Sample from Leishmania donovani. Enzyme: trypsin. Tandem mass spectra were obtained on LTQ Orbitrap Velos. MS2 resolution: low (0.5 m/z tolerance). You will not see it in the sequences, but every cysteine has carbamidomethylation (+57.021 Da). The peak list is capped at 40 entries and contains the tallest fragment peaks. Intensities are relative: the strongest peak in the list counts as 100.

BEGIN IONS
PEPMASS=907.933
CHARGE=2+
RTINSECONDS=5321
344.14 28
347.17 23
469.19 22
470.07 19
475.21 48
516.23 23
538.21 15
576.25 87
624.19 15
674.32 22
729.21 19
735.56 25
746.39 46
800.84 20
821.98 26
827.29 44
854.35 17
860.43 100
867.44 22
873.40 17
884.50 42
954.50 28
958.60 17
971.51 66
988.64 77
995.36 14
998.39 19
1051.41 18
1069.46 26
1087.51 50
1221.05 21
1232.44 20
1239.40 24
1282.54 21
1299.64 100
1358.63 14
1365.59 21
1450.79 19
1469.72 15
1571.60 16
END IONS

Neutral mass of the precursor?
1813.851 Da = 2 × (m/z − 1.00728).

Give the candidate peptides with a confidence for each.
  ATLDDPDVQNGITQGDR - 0.99

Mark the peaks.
{"y3": 347.17, "y4": 475.21, "b5": 516.23, "y5": 576.25, "y7": 746.39, "y15^2": 821.98, "b8": 827.29, "y8": 860.43, "y9": 988.64, "b10-18": 1051.41, "b10": 1069.46, "y10": 1087.51, "y12-17": 1282.54, "y12": 1299.64}

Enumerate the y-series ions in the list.
y3, y4, y5, y7, y8, y9, y10, y12 and y15.